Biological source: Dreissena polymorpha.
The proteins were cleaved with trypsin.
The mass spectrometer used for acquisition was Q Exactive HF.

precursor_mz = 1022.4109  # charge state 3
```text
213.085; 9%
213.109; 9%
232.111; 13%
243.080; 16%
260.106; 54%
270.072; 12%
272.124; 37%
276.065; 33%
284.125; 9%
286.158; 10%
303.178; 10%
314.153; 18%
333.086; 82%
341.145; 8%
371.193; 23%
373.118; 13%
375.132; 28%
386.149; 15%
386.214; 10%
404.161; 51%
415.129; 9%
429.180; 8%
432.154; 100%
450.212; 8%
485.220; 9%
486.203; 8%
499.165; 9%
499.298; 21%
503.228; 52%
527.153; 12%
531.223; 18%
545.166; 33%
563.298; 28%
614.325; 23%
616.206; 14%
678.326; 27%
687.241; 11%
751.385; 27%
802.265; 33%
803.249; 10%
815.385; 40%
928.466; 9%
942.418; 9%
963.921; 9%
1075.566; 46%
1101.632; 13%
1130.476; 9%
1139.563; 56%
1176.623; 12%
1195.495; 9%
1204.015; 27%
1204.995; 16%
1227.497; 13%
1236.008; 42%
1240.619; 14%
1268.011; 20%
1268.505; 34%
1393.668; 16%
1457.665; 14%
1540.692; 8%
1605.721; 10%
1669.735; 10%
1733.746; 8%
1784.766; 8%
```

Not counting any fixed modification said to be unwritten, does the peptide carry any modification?
Affirmative: carbamidomethylation on C2, carbamidomethylation on C8, oxidation on M15, carbamidomethylation on C17 and oxidation on M25.

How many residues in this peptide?
A total of 27 residues.

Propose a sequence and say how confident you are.
VC(cam)DGVPDC(cam)GDAADEM(ox)GC(cam)TPNIHDLM(ox)QR
How sure: confident, 99%
Next best: -

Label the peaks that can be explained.
303.178 -> y2, 450.212 -> y3, 563.298 -> y4, 678.326 -> y5, 815.385 -> y6, 928.466 -> y7, 1139.563 -> y9, 1240.619 -> y10, 1457.665 -> y12, 1733.746 -> y14, 1268.011 -> y22++, 260.106 -> b2, 375.132 -> b3, 432.154 -> b4, 531.223 -> b5, 386.214 -> y3-CH4SO, 499.298 -> y4-CH4SO, 614.325 -> y5-CH4SO, 751.385 -> y6-CH4SO, 1075.566 -> y9-CH4SO, 1393.668 -> y12-CH4SO, 1540.692 -> y13-CH4SO, 1669.735 -> y14-CH4SO, 1784.766 -> y15-CH4SO, 1236.008 -> y22-CH4SO++, 232.111 -> a2, 404.161 -> a4, 503.228 -> a5, 272.124 -> int(DGV), 333.086 -> int(C(cam)DG), 373.118 -> int(PDC(cam)), 545.166 -> int(PDC(cam)GD), 616.206 -> int(PDC(cam)GDA), 1268.505 -> y22++ isotope

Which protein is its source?
C1q domain-containing protein (DPMN_163973, A0A9D4EUZ5), residues 231 to 257; it is shared, with other genes numbering 1.

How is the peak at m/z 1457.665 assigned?
The ion y12 gives the peak at m/z 1457.665; it corresponds to the last 12 residues (GCTPNIHDLMQR), charge 1+.

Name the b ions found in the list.
b2, b3, b4 and b5.

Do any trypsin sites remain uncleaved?
No.